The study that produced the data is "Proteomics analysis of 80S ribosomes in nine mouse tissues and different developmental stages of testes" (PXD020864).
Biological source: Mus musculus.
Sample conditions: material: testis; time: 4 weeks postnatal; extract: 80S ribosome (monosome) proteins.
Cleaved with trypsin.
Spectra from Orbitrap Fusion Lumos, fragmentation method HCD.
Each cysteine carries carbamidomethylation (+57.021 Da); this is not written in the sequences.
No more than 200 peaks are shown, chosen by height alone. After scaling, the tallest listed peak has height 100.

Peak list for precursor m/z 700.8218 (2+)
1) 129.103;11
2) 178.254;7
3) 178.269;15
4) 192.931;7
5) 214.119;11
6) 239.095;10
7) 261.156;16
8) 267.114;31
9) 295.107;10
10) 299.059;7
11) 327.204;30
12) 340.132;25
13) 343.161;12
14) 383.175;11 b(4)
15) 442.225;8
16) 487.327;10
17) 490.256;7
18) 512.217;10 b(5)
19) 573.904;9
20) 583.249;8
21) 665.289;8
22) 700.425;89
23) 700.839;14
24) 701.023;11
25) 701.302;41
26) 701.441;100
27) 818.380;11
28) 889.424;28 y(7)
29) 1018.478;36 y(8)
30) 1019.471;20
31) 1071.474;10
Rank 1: HASSENNSHYVR [60%]; something else [40%]
Observed mass: 1399.629 Da